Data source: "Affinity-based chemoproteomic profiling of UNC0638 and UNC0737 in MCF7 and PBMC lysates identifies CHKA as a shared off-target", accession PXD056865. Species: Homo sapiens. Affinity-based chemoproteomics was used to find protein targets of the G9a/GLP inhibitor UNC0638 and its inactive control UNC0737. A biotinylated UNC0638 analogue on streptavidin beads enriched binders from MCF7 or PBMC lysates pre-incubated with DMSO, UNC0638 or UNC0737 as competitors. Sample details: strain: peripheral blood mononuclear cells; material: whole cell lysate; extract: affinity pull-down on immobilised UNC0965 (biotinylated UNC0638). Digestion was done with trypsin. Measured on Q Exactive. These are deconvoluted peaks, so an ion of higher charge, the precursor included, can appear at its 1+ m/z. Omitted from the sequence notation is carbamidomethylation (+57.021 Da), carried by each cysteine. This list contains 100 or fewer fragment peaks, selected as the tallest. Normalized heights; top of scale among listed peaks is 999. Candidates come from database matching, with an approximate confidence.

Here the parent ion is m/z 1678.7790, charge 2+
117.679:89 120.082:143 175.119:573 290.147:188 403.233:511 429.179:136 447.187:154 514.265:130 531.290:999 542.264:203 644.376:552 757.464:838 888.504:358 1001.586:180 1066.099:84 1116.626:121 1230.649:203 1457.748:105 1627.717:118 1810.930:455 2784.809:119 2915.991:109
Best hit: [Gln->pyro-Glu]-QTFSISSM[Oxidation]SENGYDPQQNLNDLMLLQLDR
Est. probability: 90%
Modified residues: cyclisation to pyroglutamate on the N-terminus and oxidation on M8 | Elemental formula: C142H222N38O52S2 | Mass error: +2.9 ppm | Share of listed intensity explained: 90% | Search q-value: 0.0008 | Protein: Azurocidin (AZU1, P20160) | Species: Homo sapiens | Measured neutral mass: 3355.543 Da
Fragment matches: 175.119 y1, 290.147 y2, 403.233 y3, 531.290 y4, 644.376 y5, 757.464 y6, 888.504 y7, 1001.586 y8, 1116.626 y9, 1230.649 y10, 1810.930 y15, 447.187 b4, 514.265 y4-NH3, 429.179 b4-H2O, 542.264 b5-H2O, 120.082 immonium F